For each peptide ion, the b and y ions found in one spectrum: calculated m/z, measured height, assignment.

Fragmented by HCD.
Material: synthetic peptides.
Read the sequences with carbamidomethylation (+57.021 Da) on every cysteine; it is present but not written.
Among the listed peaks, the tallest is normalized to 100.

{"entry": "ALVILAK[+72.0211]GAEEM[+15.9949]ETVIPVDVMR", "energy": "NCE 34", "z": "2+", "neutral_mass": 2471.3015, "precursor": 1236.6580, "productMz": [175.119, 185.128, 284.197, 306.159, 397.281, 405.228, 510.365, 520.255, 581.402, 619.323, 716.376, 781.518, 829.460, 838.540, 909.577, 928.528, 1029.576, 1038.619, 1158.619, 1167.662, 1305.654, 1434.697, 1563.739, 1634.776, 1691.798, 1891.914, 1962.951], "height": [12, 12, 27, 4, 20, 24, 8, 8, 6, 2, 100, 4, 30, 3, 3, 6, 7, 1, 5, 1, 2, 4, 3, 2, 9, 2, 2], "ion": ["y1", "b2", "b3", "y2", "b4", "y3", "b5", "y4", "b6", "y5", "y6", "b7", "y7", "b8", "b9", "y8", "y9", "b10", "y10", "b11", "y11", "y12", "y13", "y14", "y15", "y16", "y17"]}

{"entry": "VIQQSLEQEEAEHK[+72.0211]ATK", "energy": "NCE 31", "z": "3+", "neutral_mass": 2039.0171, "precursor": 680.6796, "productMz": [147.113, 213.160, 248.160, 319.198, 328.690, 341.218, 428.730, 469.277, 519.314, 556.309, 621.802, 656.373, 669.393, 686.323, 742.865, 785.415, 786.381, 850.410, 856.452, 861.421, 896.939, 914.440, 970.982, 985.495, 1114.537, 1242.596, 1371.639, 1571.755], "height": [58, 62, 34, 16, 10, 25, 2, 6, 39, 2, 14, 25, 1, 50, 21, 40, 100, 18, 53, 6, 44, 30, 11, 31, 16, 25, 8, 3], "ion": ["y1", "b2", "y2", "y3", "y5²⁺", "b3", "y7²⁺", "b4", "y4", "b5", "y10²⁺", "y5", "b6", "y11²⁺", "y12²⁺", "y6", "y13²⁺", "y14²⁺", "y7", "b14²⁺", "b15²⁺", "y15²⁺", "y16²⁺", "y8", "y9", "y10", "y11", "y13"]}

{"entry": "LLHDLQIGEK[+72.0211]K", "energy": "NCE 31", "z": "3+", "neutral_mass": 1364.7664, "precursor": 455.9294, "productMz": [147.113, 227.175, 238.639, 240.134, 267.150, 296.676, 323.692, 347.229, 360.706, 364.234, 417.248, 476.271, 479.261, 533.293, 570.306, 592.345, 626.848, 646.377, 720.404, 774.436, 833.488, 887.520, 890.509, 1002.547, 1019.552], "height": [12, 1, 1, 5, 4, 3, 4, 55, 8, 10, 1, 8, 33, 100, 4, 26, 1, 38, 38, 1, 2, 1, 1, 1, 1], "ion": ["y1", "b2", "y3²⁺", "b4²⁺", "y4²⁺", "b5²⁺", "y5²⁺", "y2", "b6²⁺", "b3", "b7²⁺", "y3", "b4", "y4", "y9²⁺", "b5", "y10²⁺", "y5", "b6", "y6", "b7", "y7", "b8", "y8", "b9"]}

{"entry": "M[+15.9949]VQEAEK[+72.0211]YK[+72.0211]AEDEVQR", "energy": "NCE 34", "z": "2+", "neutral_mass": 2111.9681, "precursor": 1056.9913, "productMz": [175.119, 247.111, 375.170, 504.212, 531.289, 646.315, 775.358, 846.395, 1046.511, 1209.575, 1409.691, 1538.733, 1609.770], "height": [78, 27, 48, 21, 53, 23, 29, 100, 87, 90, 69, 54, 29], "ion": ["y1", "b2", "b3", "b4", "y4", "y5", "y6", "y7", "y8", "y9", "y10", "y11", "y12"]}

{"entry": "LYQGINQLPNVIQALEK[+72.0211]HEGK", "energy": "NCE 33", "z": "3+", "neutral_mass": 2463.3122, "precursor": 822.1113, "productMz": [147.113, 204.134, 277.155, 333.177, 405.213, 456.743, 462.235, 470.236, 556.291, 575.319, 612.833, 662.367, 670.352, 689.362, 719.388, 767.915, 799.394, 817.420, 824.457, 888.486, 912.479, 930.504, 945.508, 983.516, 1030.560, 1066.579, 1111.574, 1141.600, 1224.658, 1240.668, 1323.727, 1437.770, 1534.822, 1647.906], "height": [8, 11, 55, 10, 15, 4, 32, 27, 4, 7, 6, 3, 27, 4, 3, 52, 29, 10, 22, 3, 38, 14, 8, 54, 5, 4, 52, 4, 42, 4, 10, 7, 100, 7], "ion": ["y1", "y2", "b2", "y3", "b3", "y7²⁺", "b4", "y4", "y9²⁺", "b5", "y10²⁺", "y11²⁺", "y5", "b6", "y12²⁺", "y13²⁺", "y6", "b7", "y14²⁺", "y15²⁺", "y7", "b8", "y16²⁺", "y8", "y18²⁺", "b18²⁺", "y9", "b10", "y10", "b11", "y11", "y12", "y13", "y14"]}

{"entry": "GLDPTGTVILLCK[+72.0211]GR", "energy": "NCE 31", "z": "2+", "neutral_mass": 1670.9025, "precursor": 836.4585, "productMz": [171.113, 175.119, 232.140, 286.140, 432.257, 484.240, 515.807, 541.262, 642.309, 741.378, 807.948, 854.462, 1030.608, 1188.677], "height": [100, 37, 20, 20, 9, 10, 1, 10, 12, 9, 5, 10, 1, 46], "ion": ["b2", "y1", "y2", "b3", "y3", "b5", "y8²⁺", "b6", "b7", "b8", "y14²⁺", "b9", "y8", "y10"]}

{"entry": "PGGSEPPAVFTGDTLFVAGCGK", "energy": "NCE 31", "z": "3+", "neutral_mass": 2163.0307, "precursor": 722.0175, "productMz": [147.113, 155.081, 204.134, 212.103, 299.135, 421.186, 426.226, 428.178, 492.223, 525.230, 591.292, 613.298, 622.283, 693.320, 738.360, 771.885, 792.389, 820.411, 851.444, 939.457, 1033.996, 1067.519, 1124.541, 1225.588, 1313.601, 1372.657, 1542.762], "height": [100, 69, 9, 6, 15, 29, 3, 9, 52, 17, 30, 1, 2, 18, 40, 3, 24, 5, 9, 4, 3, 7, 9, 12, 8, 14, 2], "ion": ["y1", "b2", "y2", "b3", "b4", "y4", "y8²⁺", "b5", "y5", "b6", "y6", "y12²⁺", "b7", "b8", "y7", "y15²⁺", "b9", "y16²⁺", "y8", "b10", "y21²⁺", "y10", "y11", "y12", "b14", "y13", "y15"]}

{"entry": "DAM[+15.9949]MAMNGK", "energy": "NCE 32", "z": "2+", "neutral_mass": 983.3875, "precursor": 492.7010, "productMz": [147.113, 187.071, 204.134, 318.177, 334.107, 399.669, 435.188, 449.218, 520.255, 536.184, 651.295, 667.225, 798.331], "height": [29, 55, 27, 47, 64, 19, 1, 48, 71, 4, 100, 4, 31], "ion": ["y1", "b2", "y2", "y3", "b3", "y7²⁺", "y8²⁺", "y4", "y5", "b5", "y6", "b6", "y7"]}

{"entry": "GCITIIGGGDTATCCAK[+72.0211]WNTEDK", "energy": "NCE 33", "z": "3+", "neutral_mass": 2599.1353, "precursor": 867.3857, "productMz": [147.113, 262.140, 331.143, 391.182, 432.191, 492.230, 496.738, 606.273, 715.381, 772.402, 792.352, 992.468, 1063.505], "height": [23, 39, 4, 17, 2, 42, 4, 68, 8, 3, 100, 54, 41], "ion": ["y1", "y2", "b3", "y3", "b4", "y4", "y7²⁺", "y5", "b7", "b8", "y6", "y7", "y8"]}

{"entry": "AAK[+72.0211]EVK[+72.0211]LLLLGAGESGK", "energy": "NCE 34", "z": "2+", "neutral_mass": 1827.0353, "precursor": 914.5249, "productMz": [143.081, 147.113, 204.134, 291.166, 343.198, 420.209, 472.240, 477.230, 548.267, 571.309, 605.289, 718.373, 771.425, 831.457, 884.509, 944.541, 997.593, 1057.625, 1257.741, 1356.810, 1485.852], "height": [5, 31, 12, 45, 100, 7, 40, 44, 28, 21, 97, 67, 13, 60, 17, 52, 10, 43, 44, 15, 17], "ion": ["b2", "y1", "y2", "y3", "b3", "y4", "b4", "y5", "y6", "b5", "y7", "y8", "b6", "y9", "b7", "y10", "b8", "y11", "y12", "y13", "y14"]}